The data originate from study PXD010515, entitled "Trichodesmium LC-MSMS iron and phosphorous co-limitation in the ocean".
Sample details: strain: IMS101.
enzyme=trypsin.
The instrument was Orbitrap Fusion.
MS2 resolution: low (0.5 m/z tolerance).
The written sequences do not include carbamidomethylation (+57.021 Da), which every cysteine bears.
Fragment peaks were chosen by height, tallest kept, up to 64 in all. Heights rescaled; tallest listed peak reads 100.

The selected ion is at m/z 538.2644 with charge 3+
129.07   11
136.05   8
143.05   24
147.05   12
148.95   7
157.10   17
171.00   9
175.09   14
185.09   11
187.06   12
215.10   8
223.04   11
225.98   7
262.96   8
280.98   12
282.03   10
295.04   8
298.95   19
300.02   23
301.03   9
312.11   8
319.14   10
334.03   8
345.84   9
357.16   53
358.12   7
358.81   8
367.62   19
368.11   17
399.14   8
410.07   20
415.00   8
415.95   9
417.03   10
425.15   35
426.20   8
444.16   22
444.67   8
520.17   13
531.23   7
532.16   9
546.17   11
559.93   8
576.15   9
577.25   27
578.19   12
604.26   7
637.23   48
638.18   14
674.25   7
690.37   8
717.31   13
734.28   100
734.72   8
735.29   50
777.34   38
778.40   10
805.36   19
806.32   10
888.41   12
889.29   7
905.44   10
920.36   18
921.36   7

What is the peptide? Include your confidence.
  IADVFM(ox)DAPPDIHR, probability 0.99

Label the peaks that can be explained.
y1 at 175.09, b2 at 185.09, y2-NH3 at 295.04, b3 at 300.02, y2 at 312.11, y5 2+ at 319.14, y6 2+ at 367.62, b4 at 399.14, y3 at 425.15, y3 isotope at 426.20, prec-H2O 3+ at 532.16, b5 at 546.17, y5 at 637.23, y5 isotope at 638.18, y6-NH3 at 717.31, y6 at 734.28, y7 at 805.36, y7 isotope at 806.32, y8 at 920.36, y8 isotope at 921.36